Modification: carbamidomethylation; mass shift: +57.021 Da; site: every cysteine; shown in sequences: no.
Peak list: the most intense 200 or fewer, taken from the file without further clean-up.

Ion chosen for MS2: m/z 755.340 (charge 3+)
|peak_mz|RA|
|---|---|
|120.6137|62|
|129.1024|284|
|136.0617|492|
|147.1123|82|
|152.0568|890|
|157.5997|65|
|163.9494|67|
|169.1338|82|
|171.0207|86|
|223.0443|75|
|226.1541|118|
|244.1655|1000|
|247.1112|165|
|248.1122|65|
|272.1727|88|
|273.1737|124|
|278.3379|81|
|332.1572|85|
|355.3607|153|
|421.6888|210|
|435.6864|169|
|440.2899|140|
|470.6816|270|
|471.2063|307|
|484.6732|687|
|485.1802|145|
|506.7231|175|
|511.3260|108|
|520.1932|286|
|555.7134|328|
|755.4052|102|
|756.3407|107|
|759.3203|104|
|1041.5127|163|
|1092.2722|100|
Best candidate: [Gln->pyro-Glu]-QS[Phospho]PFHGNHAAINQCQAPVPK - fairly confident, 90%
Modified residues: cyclisation to pyroglutamate on the N-terminus and phosphorylation on S2
Matched intensity: 52%
Backbone bonds with an ion: 8 of 19
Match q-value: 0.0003
Source protein: Protein FAM117B (FAM117B, Q6P1L5)
Position in protein: 306-325
Observed mass: 2262.998 Da
Stretches of unproven order: Q1-H8, N12-Q15, P17-V18
Fragment assignments: 244.1655 y2, 484.6732 b8^2, 555.7134 b10^2, 471.2063 b9-H3PO4^2, 520.1932 b9^2, 129.1024 y1-H2O, 506.7231 b10-H3PO4^2, 435.6864 b8-H3PO4^2, 1041.5127 y9, 440.2899 y4, 226.1541 y2-H2O, 511.3260 y5, 147.1123 y1

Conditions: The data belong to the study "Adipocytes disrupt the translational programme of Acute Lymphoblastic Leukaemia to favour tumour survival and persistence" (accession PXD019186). Species: Homo sapiens. The sample: strain: Nalm-6; material: leukaemia cells isolated from co-culture; health: acute lymphoblastic leukaemia; medium: RPMI 1640 with 10% FBS; extract: phosphopeptides (TiO2 enrichment). Peptides were generated by digestion with trypsin. The measurements were made on Q Exactive.